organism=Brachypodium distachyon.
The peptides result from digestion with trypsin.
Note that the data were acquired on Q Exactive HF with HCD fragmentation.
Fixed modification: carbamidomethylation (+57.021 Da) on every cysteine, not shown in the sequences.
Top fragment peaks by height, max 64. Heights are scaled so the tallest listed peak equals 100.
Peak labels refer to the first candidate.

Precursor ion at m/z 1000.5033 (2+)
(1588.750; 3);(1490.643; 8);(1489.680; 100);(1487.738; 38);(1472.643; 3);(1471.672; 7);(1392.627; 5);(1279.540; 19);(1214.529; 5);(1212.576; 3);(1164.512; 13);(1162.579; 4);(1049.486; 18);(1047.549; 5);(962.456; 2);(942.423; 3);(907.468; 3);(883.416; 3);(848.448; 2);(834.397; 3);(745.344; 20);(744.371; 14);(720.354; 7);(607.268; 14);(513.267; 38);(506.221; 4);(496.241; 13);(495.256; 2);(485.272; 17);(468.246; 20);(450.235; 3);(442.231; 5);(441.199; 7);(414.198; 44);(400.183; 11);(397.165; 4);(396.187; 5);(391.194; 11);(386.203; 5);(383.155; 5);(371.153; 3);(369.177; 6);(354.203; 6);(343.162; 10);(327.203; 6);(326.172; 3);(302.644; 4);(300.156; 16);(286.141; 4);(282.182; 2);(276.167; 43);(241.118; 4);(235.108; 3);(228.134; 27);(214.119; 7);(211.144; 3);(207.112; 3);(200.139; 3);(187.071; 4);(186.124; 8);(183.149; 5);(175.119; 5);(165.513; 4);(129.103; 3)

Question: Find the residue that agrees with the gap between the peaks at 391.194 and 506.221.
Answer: The separation is 115.027, consistent with aspartate (D) at residue mass 115.027.

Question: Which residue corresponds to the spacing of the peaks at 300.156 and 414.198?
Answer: The interval measures 114.042 and matches asparagine (N), residue mass 114.043.

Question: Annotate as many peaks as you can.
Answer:
mz,ion
414.198,b4
276.167,y2
1487.738,y13
513.267,b5
228.134,internal LN
485.272,a5
300.156,b3
607.268,y5
744.371,y13^2
496.241,b5-17
391.194,y3
343.162,internal DLN
186.124,internal NV-28
214.119,internal NV
720.354,y6
441.199,internal PLDD
327.203,internal LNV
175.119,y1
396.187,b4-18
1047.549,y9
386.203,a4
183.149,internal PL-28
442.231,internal DLNV
187.071,b2
1162.579,y10
506.221,y4
211.144,internal PL
326.172,internal PLD
200.139,internal LN-28
907.468,y16^2
495.256,b5-18
848.448,y7

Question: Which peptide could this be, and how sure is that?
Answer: ADLNVPLDDAQKITDDTR - 99%

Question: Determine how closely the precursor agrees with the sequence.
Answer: That is an error of +3.1 ppm, since the calculated m/z is 1000.5002.